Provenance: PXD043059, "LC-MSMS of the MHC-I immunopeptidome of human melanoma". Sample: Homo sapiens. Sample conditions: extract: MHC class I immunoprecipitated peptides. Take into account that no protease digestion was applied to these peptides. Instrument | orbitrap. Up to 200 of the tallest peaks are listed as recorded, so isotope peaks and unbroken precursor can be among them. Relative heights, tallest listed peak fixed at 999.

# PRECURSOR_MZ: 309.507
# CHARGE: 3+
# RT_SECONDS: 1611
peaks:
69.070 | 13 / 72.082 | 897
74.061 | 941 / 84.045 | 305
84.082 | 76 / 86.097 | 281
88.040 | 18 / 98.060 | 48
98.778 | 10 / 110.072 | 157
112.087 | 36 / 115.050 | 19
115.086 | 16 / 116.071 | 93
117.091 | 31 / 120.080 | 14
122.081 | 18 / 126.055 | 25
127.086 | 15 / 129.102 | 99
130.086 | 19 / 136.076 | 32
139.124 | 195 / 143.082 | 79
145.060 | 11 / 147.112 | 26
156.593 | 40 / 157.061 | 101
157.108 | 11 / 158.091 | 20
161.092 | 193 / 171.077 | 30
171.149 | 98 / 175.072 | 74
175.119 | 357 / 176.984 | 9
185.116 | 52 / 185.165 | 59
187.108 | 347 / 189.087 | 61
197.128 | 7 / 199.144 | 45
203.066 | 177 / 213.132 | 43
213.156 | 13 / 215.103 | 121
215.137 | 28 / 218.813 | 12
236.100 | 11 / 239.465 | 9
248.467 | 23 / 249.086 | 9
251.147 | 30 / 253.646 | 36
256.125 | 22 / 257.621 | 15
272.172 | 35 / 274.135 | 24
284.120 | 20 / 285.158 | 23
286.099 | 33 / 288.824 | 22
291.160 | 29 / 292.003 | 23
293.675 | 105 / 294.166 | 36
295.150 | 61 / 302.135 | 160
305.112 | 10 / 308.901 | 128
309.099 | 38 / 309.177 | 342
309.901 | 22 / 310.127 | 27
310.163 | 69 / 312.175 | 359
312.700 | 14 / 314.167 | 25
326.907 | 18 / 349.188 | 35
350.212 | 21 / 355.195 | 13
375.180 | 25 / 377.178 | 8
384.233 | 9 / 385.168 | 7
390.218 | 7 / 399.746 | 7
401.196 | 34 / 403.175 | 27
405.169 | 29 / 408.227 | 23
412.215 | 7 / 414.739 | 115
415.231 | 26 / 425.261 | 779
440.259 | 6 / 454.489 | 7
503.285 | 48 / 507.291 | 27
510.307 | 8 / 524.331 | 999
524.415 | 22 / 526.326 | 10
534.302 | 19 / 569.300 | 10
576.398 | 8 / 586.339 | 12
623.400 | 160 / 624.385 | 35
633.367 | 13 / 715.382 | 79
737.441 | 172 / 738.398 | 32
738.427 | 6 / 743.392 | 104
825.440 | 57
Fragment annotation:
m/z 524.331: y4
m/z 74.061: a1
m/z 72.082: immonium V
m/z 425.261: y3
m/z 312.175: y2
m/z 175.119: y1
m/z 187.108: internal-DV-CO
m/z 86.097: immonium L/I
m/z 161.092: a2
m/z 203.066: internal-SD
m/z 302.135: internal-SDV
m/z 623.400: y5
m/z 110.072: immonium H
m/z 215.103: internal-DV
m/z 171.149: internal-VV-CO
m/z 175.072: internal-SD-CO
m/z 295.150: y2-NH3
m/z 189.087: b2
m/z 199.144: internal-VV
m/z 213.132: y3 2+
m/z 156.593: y2 2+
m/z 112.087: immonium R-NH3
m/z 294.166: y2-H2O
m/z 286.099: b3-H2O
m/z 171.077: b2-H2O
m/z 158.091: y1-NH3
m/z 88.040: immonium D
m/z 157.108: y1-H2O
m/z 385.168: b4-H2O
m/z 738.427: y6
Sequences that fit:
  TSDVVIHR [0.99]
Chemical formula: C39H67N13O13
Share of listed intensity explained: 64%
Cleavages seen: 6 of 7
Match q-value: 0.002